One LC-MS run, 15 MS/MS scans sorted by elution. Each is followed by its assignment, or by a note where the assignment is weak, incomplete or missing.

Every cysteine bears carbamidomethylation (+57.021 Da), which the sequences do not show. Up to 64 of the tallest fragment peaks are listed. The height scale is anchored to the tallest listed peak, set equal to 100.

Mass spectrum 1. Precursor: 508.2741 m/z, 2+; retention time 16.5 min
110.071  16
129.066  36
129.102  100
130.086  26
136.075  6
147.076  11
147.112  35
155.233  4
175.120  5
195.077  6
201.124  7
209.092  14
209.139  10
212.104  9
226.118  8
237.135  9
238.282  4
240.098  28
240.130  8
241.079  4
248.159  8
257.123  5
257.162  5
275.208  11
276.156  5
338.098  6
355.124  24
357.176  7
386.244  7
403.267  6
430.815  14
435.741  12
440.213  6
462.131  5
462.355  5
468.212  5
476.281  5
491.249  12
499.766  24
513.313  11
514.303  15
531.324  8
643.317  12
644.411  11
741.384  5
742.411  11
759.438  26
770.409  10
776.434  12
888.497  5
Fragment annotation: no ion series assigned
Putative peptide: no peptide assigned

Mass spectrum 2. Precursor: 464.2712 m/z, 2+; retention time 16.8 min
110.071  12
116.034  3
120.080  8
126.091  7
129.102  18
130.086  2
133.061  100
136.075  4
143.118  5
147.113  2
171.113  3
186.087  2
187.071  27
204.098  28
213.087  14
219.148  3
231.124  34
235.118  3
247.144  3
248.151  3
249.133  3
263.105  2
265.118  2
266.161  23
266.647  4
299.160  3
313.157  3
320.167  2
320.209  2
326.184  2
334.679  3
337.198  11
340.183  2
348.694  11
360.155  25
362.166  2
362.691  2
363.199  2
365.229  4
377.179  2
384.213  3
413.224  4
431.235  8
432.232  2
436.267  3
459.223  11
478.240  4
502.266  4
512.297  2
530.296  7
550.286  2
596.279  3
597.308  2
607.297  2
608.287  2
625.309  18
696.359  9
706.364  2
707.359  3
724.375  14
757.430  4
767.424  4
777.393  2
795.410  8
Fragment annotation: no ion series assigned
Putative peptide: unassigned

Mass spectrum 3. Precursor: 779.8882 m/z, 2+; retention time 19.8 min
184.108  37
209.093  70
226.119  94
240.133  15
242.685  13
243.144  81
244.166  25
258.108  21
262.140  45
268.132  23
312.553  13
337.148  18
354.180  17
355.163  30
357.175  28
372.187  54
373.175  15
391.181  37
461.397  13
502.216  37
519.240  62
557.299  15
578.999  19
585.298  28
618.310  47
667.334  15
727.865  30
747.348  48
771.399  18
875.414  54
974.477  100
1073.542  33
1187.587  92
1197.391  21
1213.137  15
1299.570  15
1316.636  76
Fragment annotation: 226.119 = b2-NH3 | 243.144 = b2 | 258.108 = int. QE | 262.140 = y2 | 354.180 = b3-H2O | 355.163 = b3-NH3 | 357.175 = int. VQE | 372.187 = b3 | 373.175 = y3-H2O | 391.181 = y3 | 502.216 = y4-NH3 | 519.240 = y4 | 557.299 = a5 | 585.298 = b5 | 618.310 = y5 | 667.334 = b6-NH3 | 747.348 = y6 | 875.414 = y7 | 974.477 = y8 | 1073.542 = y9 | 1187.587 = y10 | 1316.636 = y11
Putative peptide: NKENVVQEVQEDK
How sure: 99%
Other candidates: none

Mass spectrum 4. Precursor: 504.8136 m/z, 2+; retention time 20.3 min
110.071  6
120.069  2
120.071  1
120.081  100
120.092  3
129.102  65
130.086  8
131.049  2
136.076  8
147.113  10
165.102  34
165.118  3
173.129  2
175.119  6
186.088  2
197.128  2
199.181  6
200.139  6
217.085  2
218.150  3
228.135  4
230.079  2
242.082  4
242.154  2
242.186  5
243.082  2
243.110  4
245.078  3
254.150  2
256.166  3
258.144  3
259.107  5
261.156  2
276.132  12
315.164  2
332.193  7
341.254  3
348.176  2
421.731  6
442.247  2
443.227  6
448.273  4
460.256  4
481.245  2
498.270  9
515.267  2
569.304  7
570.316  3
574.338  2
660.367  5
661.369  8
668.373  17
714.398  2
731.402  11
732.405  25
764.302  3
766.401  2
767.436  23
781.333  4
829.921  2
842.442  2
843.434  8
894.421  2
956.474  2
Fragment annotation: 175.119 = y1 | 242.186 = b2 | 341.254 = b3 | 448.273 = y8(2+) | 481.245 = y4-NH3 | 498.270 = y4 | 569.304 = y5 | 668.373 = y6 | 767.436 = y7
Putative peptide: IKVVAPPER
How sure: 90%
Other candidates: none

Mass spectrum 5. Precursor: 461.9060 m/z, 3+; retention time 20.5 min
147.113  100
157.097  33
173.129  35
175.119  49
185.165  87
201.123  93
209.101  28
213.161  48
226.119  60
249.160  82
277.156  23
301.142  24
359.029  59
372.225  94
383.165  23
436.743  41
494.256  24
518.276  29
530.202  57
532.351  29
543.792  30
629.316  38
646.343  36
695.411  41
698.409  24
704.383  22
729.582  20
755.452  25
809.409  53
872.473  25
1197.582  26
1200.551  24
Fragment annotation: 147.113 = y1 | 209.101 = b2 | 372.225 = y3 | 383.165 = b4 | 530.202 = b5 | 698.409 = y6 | 755.452 = y7
Putative peptide: AHSSM[Oxidation]VGVNLPQK
How sure: 85%
Other candidates: anything else 15%

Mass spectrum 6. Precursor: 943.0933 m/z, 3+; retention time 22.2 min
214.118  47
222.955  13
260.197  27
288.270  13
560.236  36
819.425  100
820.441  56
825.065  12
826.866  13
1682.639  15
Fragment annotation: 214.118 = b2 | 260.197 = y2 | 560.236 = int. PPSYD | 819.425 = y7
Putative peptide: NVINNQSTHYGNQNDHGDPPSYDLK
How sure: 60%
Other candidates: anything else 40%

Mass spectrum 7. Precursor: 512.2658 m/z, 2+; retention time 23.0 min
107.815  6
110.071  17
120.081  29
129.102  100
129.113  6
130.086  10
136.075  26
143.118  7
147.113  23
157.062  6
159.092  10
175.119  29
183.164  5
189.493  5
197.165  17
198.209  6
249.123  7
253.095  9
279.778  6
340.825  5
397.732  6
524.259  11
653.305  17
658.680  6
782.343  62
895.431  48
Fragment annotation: 129.113 = R immonium | 136.075 = Y immonium | 159.092 = W immonium | 175.119 = y1 | 524.259 = y3 | 653.305 = y4 | 782.343 = y5 | 895.431 = y6
Putative peptide: KLEEYWR
How sure: 95%
Other candidates: none

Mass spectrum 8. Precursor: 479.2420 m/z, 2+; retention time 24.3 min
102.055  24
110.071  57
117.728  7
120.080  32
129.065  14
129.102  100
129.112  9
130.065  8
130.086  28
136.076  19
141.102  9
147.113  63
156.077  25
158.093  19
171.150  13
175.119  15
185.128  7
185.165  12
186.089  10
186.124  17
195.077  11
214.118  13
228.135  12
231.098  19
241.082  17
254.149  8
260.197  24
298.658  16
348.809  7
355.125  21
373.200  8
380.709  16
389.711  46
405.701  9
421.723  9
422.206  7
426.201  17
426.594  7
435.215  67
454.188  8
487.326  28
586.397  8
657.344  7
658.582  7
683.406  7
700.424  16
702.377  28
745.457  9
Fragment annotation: no ion series assigned
Putative peptide: unassigned

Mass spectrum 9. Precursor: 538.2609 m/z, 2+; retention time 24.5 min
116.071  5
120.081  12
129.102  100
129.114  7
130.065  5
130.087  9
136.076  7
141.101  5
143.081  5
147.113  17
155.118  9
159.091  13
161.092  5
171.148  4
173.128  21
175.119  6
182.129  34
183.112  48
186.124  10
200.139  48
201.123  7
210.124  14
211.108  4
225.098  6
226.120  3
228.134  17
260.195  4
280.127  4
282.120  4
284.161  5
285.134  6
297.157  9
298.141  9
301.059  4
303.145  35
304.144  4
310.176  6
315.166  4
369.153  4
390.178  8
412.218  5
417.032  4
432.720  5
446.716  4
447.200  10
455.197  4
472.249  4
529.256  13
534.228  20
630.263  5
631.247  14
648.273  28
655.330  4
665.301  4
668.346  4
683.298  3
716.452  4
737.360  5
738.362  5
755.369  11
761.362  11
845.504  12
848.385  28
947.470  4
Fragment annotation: no ion series assigned
Putative peptide: no peptide assigned

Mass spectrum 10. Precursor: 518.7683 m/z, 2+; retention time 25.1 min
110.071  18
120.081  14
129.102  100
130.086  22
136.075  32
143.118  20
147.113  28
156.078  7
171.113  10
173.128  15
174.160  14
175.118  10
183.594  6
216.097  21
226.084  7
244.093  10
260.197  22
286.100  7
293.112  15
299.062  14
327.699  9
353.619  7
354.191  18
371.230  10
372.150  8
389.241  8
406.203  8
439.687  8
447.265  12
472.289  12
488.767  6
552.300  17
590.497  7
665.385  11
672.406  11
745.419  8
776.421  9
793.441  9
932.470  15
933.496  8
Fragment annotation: 129.102 = y1-H2O | 130.086 = y1-NH3 | 136.075 = Y immonium | 147.113 = y1 | 216.097 = a2 | 226.084 = b2-H2O | 244.093 = b2 | 260.197 = y2 | 371.230 = y3-H2O | 372.150 = b3 | 389.241 = y3 | 552.300 = y4 | 665.385 = y5 | 776.421 = y6-NH3 | 793.441 = y6
Putative peptide: NEQLYELK
How sure: 99%
Other candidates: none

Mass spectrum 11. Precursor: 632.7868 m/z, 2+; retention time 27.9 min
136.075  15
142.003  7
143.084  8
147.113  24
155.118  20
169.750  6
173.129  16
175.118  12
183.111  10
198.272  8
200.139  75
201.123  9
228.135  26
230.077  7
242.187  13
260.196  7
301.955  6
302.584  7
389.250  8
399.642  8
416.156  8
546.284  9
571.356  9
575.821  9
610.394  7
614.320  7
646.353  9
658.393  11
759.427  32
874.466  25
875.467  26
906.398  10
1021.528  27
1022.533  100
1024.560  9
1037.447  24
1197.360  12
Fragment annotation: 147.113 = y1 | 200.139 = a2 | 228.135 = b2 | 242.187 = y2-H2O | 260.196 = y2 | 546.284 = y5 | 906.398 = y8 | 1037.447 = y9
Putative peptide: NIMDNMGNDIK
How sure: 90%
Other candidates: none

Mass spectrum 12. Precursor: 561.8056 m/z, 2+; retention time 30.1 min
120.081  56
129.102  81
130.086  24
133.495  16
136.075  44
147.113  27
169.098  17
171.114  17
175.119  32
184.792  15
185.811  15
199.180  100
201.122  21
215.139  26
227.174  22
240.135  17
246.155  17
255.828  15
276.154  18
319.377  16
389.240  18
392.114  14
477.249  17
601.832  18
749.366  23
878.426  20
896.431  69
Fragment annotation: 120.081 = F immonium | 129.102 = y1-H2O | 130.086 = y1-NH3 | 147.113 = y1 | 199.180 = a2 | 215.139 = int. TL | 227.174 = b2 | 276.154 = y2 | 389.240 = y3 | 749.366 = y7 | 878.426 = y8-H2O | 896.431 = y8
Putative peptide: IIFSDGTLEK
How sure: 95%
Other candidates: none

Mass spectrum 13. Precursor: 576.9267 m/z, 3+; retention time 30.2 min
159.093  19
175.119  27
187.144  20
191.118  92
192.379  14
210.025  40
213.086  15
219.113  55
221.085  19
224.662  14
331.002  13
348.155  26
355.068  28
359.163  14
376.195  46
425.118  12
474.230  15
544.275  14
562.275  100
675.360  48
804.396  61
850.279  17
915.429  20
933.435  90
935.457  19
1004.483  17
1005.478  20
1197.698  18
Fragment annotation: no ion series assigned
Putative peptide: not identified

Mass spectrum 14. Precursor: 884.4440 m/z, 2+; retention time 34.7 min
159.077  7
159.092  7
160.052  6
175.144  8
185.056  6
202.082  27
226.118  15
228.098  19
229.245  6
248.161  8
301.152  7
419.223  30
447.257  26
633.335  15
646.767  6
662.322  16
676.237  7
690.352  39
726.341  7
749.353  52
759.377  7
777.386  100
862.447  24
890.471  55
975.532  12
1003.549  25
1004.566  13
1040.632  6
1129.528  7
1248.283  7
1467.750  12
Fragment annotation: no ion series assigned
Putative peptide: no peptide assigned

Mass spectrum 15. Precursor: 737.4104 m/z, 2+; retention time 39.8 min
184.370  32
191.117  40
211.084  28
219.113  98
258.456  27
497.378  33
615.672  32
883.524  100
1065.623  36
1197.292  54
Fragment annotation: 191.117 = a2 | 219.113 = b2 | 883.524 = y8
Putative peptide: AFMLQPENGILIK
How sure: 60%
Other candidates: anything else 40%

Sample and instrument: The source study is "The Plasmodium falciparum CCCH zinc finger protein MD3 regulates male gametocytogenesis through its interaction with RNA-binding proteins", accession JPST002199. Experimental condition: organism: Plasmodium falciparum. Enzyme: trypsin. The spectra were recorded with HCD fragmentation.